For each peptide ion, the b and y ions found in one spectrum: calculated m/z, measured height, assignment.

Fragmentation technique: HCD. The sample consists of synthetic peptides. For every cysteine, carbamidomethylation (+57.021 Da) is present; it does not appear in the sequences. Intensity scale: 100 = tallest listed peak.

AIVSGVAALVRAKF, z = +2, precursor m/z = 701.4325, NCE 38
166.086 : 6 "y1"
185.128 : 100 "b2"
284.197 : 19 "b3"
294.181 : 4 "y2"
365.218 : 2 "y3"
371.229 : 5 "b4"
428.250 : 14 "b5"
438.277 : 5 "y8++"
516.322 : 3 "y10++"
521.319 : 14 "y4"
527.319 : 4 "b6"
559.838 : 5 "y11++"
598.356 : 4 "b7"
609.372 : 3 "y12++"
620.388 : 17 "y5"
665.914 : 1 "y13++"
669.393 : 2 "b8"
733.472 : 24 "y6"
804.509 : 48 "y7"
875.546 : 97 "y8"
974.615 : 19 "y9"
1031.636 : 45 "y10"
1037.647 : 2 "b11"
1118.668 : 88 "y11"
1217.736 : 33 "y12"

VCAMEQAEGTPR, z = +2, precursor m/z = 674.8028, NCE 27
260.106 : 45 "b2"
272.172 : 19 "y2"
331.143 : 42 "b3"
373.219 : 3 "y3"
430.241 : 19 "y4"
462.184 : 8 "b4"
559.283 : 16 "y5"
591.227 : 2 "b5"
625.269 : 22 "y11++"
630.321 : 27 "y6"
719.285 : 3 "b6"
758.379 : 32 "y7"
790.322 : 3 "b7"
887.422 : 44 "y8"
919.365 : 3 "b8"
1018.462 : 46 "y9"
1089.499 : 100 "y10"
1249.530 : 6 "y11"

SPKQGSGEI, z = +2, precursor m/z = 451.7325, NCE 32
132.102 : 100 "y1"
185.092 : 22 "b2"
313.187 : 11 "b3"
408.217 : 21 "y8++"
441.246 : 11 "b4"
498.267 : 14 "b5"
585.299 : 11 "b6"
718.373 : 24 "y7"
771.363 : 59 "b8"

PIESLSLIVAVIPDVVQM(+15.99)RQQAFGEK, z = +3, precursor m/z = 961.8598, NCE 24
147.113 : 1 "y1"
211.144 : 22 "b2"
276.155 : 1 "y2"
333.177 : 4 "y3"
340.187 : 35 "b3"
427.219 : 18 "b4"
480.245 : 2 "y4"
540.303 : 22 "b5"
551.282 : 2 "y5"
627.335 : 19 "b6"
718.869 : 8 "y12++"
740.419 : 20 "b7"
776.383 : 1 "y13++"
824.909 : 28 "y14++"
853.503 : 30 "b8"
881.451 : 25 "y15++"
930.985 : 42 "y16++"
952.571 : 15 "b9"
966.504 : 72 "y17++"
1016.038 : 100 "y18++"
1023.608 : 12 "b10"
1072.580 : 64 "y19++"
1110.536 : 1 "y9"
1122.677 : 4 "b11"
1129.122 : 23 "y20++"
1172.638 : 51 "y21++"
1229.180 : 7 "y22++"
1235.761 : 2 "b12"
1272.696 : 14 "y23++"
1337.218 : 21 "y24++"
1436.731 : 2 "y12"
1648.811 : 7 "y14"

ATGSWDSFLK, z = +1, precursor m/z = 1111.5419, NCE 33
147.113 : 28 "y1"
173.092 : 11 "b2"
260.197 : 35 "y2"
317.146 : 18 "b4"
407.265 : 38 "y3"
494.297 : 100 "y4"
503.225 : 8 "b5"
609.324 : 55 "y5"
618.252 : 17 "b6"
705.284 : 18 "b7"
795.404 : 23 "y6"
852.352 : 11 "b8"
882.436 : 8 "y7"
939.457 : 22 "y8"
965.436 : 4 "b9"
1040.505 : 10 "y9"

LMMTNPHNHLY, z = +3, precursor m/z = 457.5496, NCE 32
182.081 : 41 "y1"
245.132 : 20 "b2"
295.165 : 23 "y2"
342.167 : 13 "y5++"
390.693 : 44 "y6++"
432.224 : 24 "y3"
447.714 : 12 "y7++"
498.238 : 20 "y8++"
538.742 : 5 "b9++"
546.267 : 30 "y4"
563.759 : 21 "y9++"
629.279 : 8 "y10++"
683.326 : 36 "y5"
780.379 : 100 "y6"
894.422 : 12 "y7"
995.469 : 27 "y8"
1126.510 : 5 "y9"

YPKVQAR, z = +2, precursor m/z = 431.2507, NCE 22
175.119 : 3 "y1"
246.156 : 1 "y2"
261.123 : 16 "b2"
301.193 : 72 "y5++"
349.719 : 100 "y6++"
374.215 : 10 "y3"
389.218 : 6 "b3"
473.283 : 25 "y4"
488.287 : 4 "b4"
601.378 : 39 "y5"
698.431 : 11 "y6"

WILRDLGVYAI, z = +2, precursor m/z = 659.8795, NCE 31
132.102 : 21 "y1"
203.139 : 36 "y2"
366.202 : 11 "y3"
477.282 : 8 "b8++"
558.814 : 5 "b9++"
569.356 : 4 "b4"
797.467 : 4 "b6"
854.488 : 19 "b7"
953.557 : 100 "b8"
1019.588 : 9 "y9"
1116.620 : 48 "b9"
1132.672 : 4 "y10"
1187.657 : 18 "b10"

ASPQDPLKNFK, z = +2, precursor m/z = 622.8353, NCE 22
147.113 : 4 "y1"
159.076 : 2 "b2"
294.181 : 1 "y2"
408.224 : 2 "y3"
499.215 : 6 "b5"
536.319 : 1 "y4"
543.801 : 100 "y9++"
587.317 : 7 "y10++"
746.456 : 15 "y6"
861.483 : 4 "y7"
951.489 : 1 "b9"
989.541 : 1 "y8"
1086.594 : 4 "y9"
1098.558 : 3 "b10"

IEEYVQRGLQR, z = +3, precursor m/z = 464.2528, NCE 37
175.119 : 34 "y1"
243.134 : 14 "b2"
303.178 : 4 "y2"
315.196 : 3 "y5++"
372.177 : 1 "b3"
379.225 : 8 "y6++"
416.262 : 2 "y3"
428.759 : 12 "y7++"
473.283 : 21 "y4"
510.291 : 42 "y8++"
544.790 : 1 "b9++"
574.812 : 84 "y9++"
629.384 : 1 "y5"
639.333 : 100 "y10++"
757.443 : 1 "y6"
856.511 : 1 "y7"
975.489 : 4 "b8"
1088.573 : 1 "b9"

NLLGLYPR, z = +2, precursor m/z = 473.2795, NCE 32
175.119 : 4 "y1"
228.134 : 32 "b2"
272.172 : 10 "y2"
274.663 : 1 "y4++"
341.218 : 16 "b3"
359.716 : 1 "y6++"
398.240 : 2 "b4"
435.235 : 12 "y3"
511.324 : 1 "b5"
548.319 : 9 "y4"
605.341 : 100 "y5"
718.425 : 98 "y6"
831.509 : 1 "y7"

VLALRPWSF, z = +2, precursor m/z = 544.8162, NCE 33
166.086 : 8 "y1"
213.160 : 19 "b2"
253.118 : 5 "y2"
284.197 : 5 "b3"
439.198 : 1 "y3"
462.277 : 1 "b8++"
536.250 : 5 "y4"
553.382 : 5 "b5"
650.435 : 1 "b6"
692.352 : 8 "y5"
805.436 : 18 "y6"
836.514 : 4 "b7"
876.473 : 100 "y7"
923.546 : 3 "b8"
989.557 : 19 "y8"